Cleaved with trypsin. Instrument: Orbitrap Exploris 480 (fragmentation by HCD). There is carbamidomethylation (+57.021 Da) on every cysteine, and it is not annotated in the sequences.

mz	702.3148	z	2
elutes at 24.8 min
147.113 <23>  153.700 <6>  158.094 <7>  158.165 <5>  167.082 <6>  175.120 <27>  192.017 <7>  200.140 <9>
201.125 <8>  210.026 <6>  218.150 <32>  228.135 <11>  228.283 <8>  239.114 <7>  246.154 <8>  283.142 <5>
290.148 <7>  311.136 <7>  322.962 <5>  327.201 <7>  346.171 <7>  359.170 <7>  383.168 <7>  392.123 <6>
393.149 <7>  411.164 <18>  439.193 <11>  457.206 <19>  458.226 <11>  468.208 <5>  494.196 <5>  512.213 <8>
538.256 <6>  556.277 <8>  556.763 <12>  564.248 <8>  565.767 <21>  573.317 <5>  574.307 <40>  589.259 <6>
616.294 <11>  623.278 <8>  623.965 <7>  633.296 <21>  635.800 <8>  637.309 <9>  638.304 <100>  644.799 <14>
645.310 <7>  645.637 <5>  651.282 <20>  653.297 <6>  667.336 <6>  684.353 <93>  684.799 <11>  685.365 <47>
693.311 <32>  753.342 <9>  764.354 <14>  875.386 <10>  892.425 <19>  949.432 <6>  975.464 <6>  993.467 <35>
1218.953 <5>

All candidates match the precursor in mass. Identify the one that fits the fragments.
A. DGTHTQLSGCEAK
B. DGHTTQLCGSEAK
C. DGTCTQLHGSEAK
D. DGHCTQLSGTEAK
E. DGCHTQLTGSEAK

A; DGTHTQLSGCEAK. Tally of matched b and y ions: 13 for A, 11 for B, 5 for C, 4 for D and 4 for E.

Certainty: very high
Fragment assignments: y1 = 147.113 | y2 = 218.150 | y5 = 564.248 | y6 = 651.282 | y7 = 764.354 | y8 = 892.425 | y9 = 993.467 | y10(2+) = 565.767 | y11(2+) = 616.294 | y12(2+) = 644.799 | b4 = 411.164 | b5 = 512.213 | b7 = 753.342 | y2-H2O = 200.140 | y2-NH3 = 201.125 | y8-NH3 = 875.386 | y9-H2O = 975.464 | y10-H2O(2+) = 556.763 | y12-H2O(2+) = 635.800 | b4-H2O = 393.149 | b5-H2O = 494.196 | a4 = 383.168 | prec-H2O(2+) = 693.311